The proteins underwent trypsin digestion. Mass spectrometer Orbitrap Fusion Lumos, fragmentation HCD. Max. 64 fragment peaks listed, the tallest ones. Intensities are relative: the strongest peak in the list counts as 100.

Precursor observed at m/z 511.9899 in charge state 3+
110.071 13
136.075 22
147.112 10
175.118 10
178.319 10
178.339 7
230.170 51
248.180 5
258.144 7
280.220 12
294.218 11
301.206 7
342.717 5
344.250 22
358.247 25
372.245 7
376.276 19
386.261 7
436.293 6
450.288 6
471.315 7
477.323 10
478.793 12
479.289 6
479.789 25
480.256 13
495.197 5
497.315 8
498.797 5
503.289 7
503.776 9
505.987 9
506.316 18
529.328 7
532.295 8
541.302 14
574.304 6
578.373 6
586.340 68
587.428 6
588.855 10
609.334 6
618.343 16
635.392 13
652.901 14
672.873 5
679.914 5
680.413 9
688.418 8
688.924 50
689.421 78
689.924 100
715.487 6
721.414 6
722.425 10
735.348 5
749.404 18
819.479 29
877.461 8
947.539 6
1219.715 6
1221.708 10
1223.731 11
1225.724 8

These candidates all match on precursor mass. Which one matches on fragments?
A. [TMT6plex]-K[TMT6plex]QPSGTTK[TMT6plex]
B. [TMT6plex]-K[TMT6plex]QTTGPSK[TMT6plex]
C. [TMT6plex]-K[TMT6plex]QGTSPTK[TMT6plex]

A - [TMT6plex]-K[TMT6plex]QPSGTTK[TMT6plex]. For the b and y ions, the match counts are 13 for A, 7 for B and 9 for C.

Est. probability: 0.99
Fragment assignments: 230.170 cleaved tag | 294.218 b_1^2 | 358.247 b_2^2 | 376.276 y_1 | 450.288 b_4^2 | 477.323 y_2 | 505.987 p-18^3 | 506.316 p-17^3 | 529.328 b_6^2 | 578.373 y_3 | 587.428 b_1 | 635.392 y_4 | 715.487 b_2 | 722.425 y_5 | 819.479 y_6 | 947.539 y_7